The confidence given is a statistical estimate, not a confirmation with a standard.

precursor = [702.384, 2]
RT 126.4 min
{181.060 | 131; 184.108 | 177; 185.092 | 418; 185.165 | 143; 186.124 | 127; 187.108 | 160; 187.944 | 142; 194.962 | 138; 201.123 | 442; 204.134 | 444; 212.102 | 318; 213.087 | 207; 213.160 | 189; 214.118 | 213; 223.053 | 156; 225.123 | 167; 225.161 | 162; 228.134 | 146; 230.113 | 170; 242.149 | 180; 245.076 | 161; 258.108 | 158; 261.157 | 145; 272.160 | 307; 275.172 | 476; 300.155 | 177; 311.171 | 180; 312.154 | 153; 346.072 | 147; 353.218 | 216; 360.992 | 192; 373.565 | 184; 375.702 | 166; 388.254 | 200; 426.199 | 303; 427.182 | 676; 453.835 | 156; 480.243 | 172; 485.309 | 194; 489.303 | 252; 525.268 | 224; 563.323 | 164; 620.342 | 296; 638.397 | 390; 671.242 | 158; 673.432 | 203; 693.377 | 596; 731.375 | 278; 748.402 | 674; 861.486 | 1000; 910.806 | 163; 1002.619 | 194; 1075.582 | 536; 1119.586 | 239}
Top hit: QTVDVIQMTLAGK
Probability: 99%
Modified residues: none | Monoisotopic mass: 1402.7490 Da | Explained intensity: 59% | Organism: Chlorobaculum tepidum | Observed mass: 1402.753 Da | Order not shown by the fragments: Q1-T2, D4-V5, G12-K13
Peak annotations: internal-VI-CO = 185.165, y2-H2O = 186.124, y2-NH3 = 187.108, internal-TV = 201.123, y2 = 204.134, b2-H2O = 212.102, b2-NH3 = 213.087, internal-VI = 213.160, b2 = 230.113, internal-IQ = 242.149, y3 = 275.172, b3-H2O = 311.171, b3-NH3 = 312.154, y4 = 388.254, b4-H2O = 426.199, b4-NH3 = 427.182, y5 = 489.303, b5-H2O = 525.268, y6 = 620.342, parent-H2O++ = 693.377, y7-NH3 = 731.375, y7 = 748.402, y8 = 861.486, y10 = 1075.582

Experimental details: Sample origin: Chlorobaculum tepidum TLS. Conditions of this sample: material: whole cell lysate; time: 40 hours post incubation. Protein cleavage by trypsin. Precursors were fragmented using HCD.